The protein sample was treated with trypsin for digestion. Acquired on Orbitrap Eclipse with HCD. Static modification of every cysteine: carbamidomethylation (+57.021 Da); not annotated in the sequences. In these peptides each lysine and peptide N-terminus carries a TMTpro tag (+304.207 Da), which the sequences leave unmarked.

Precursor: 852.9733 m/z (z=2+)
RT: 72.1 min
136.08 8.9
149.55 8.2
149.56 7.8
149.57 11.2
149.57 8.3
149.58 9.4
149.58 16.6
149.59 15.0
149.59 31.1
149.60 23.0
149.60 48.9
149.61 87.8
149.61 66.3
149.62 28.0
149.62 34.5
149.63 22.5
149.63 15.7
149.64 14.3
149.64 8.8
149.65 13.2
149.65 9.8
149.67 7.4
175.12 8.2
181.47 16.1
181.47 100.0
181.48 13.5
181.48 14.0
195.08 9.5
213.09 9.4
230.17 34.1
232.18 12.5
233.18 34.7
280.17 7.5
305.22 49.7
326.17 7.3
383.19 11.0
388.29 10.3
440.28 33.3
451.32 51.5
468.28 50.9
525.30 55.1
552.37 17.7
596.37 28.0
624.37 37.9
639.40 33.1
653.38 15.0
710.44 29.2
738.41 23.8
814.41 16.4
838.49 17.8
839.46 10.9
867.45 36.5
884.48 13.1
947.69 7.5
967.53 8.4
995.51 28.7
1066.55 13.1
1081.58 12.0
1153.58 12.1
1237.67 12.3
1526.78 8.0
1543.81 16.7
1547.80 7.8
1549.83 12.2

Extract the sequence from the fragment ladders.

Precursor m/z 852.9733 at 2+ works out to 1703.932 Da neutral mass.

Reading the y ions from the C-terminus, with water plus a proton (19.018) as the start:
y1 451.32: +432.30 = K(+304.21)
y2 552.37: +101.05 = T
y3 639.40: +87.03 = S
y4 710.44: +71.04 = A
y5 838.49: +128.05 = Q
y6 967.53: +129.04 = E
y7 1081.58: +114.05 = N
y 1237.67: +156.09 = tentatively R, or G + V, order unknown
End of the y ladder to MH+: 467.27 = Y with the terminal +304.21

Reading from the N-terminal end, the b series starts at a proton (1.007):
b1 468.28: +467.27 = Y with the terminal +304.21
b2 525.30: +57.02 = G
b3 624.37: +99.07 = V
b4 738.41: +114.04 = N
b5 867.45: +129.04 = E
b6 995.51: +128.06 = Q
b7 1066.55: +71.04 = A
b8 1153.58: +87.03 = S
Taking water and the last b ion from MH+ leaves 533.35 = tentatively K(+304.21) + T, order unknown

Result: YGVNEQASTK, 1703.934 Da (calculated).

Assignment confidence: 0.99
Fragment annotation: imm Y 136.08 | whole tag 305.22 | a1 440.28 | y1 451.32 | b1 468.28 | b2 525.30 | y2 552.37 | a3 596.37 | b3 624.37 | y3 639.40 | y4 710.44 | b4 738.41 | y5 838.49 | a5 839.46 | b5 867.45 | y6 967.53 | b6 995.51 | b7 1066.55 | y7 1081.58 | b8 1153.58 | y9 1237.67